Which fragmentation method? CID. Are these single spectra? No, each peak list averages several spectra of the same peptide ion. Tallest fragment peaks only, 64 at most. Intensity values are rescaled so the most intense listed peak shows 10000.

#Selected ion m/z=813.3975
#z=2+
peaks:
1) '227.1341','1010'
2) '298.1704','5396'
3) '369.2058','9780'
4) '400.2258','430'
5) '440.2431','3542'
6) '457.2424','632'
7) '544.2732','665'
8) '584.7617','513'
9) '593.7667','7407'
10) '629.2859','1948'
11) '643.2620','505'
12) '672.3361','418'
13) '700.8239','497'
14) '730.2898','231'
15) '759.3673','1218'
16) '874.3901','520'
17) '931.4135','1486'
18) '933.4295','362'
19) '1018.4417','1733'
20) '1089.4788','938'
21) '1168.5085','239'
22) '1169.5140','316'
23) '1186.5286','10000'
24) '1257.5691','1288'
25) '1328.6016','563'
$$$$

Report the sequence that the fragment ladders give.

The precursor ion (m/z 813.3975, charge 2+) has a neutral mass of 1624.780 Da.

Reading from the C-terminal end, the y series starts at water plus a proton (19.018):
y(n) 400.2258: +381.2080 = an unread stretch
y(n) 457.2424: +57.0166 = G
y(n) 544.2732: +87.0308 = S
y(n) 672.3361: +128.0629 = Q
y(n) 759.3673: +87.0312 = S
y(n) 874.3901: +115.0228 = D
y(n) 931.4135: +57.0234 = G
y(n) 1018.4417: +87.0282 = S
y(n) 1089.4788: +71.0371 = A
y(n) 1186.5286: +97.0498 = P
y(n) 1257.5691: +71.0405 = A
y(n) 1328.6016: +71.0325 = A
Remaining mass between the last y ion and MH+: 297.19 = an unread stretch

The b series goes from the N-terminus, and its starting value is a proton (1.007):
b(n) 227.1341: +226.1268 = an unread stretch
b(n) 298.1704: +71.0363 = A
b(n) 369.2058: +71.0354 = A
b(n) 440.2431: +71.0373 = A

The steps fix (226.1268 Da)AAAPASGDSQSG(381.2080 Da), where a mass stands for residues that they leave open.

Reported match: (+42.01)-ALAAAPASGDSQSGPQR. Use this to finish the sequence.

226.1268: (+42.01)-AL, 226.132 by calculation
381.2080: PQR, 381.212 by calculation
Peptide mass: 1624.781 Da (calculated).

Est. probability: 0.99
Fragment ions:
mz,ion
227.1341,b2
298.1704,b3
369.2058,b4
400.2258,y3
440.2431,b5
457.2424,y4
544.2732,y5
584.7617,y12-H2O^2
593.7667,y12^2
629.2859,y13^2
672.3361,y6
759.3673,y7
874.3901,y8
931.4135,y9
1018.4417,y10
1089.4788,y11
1168.5085,y12-H2O
1169.5140,b13
1186.5286,y12
1257.5691,y13
1328.6016,y14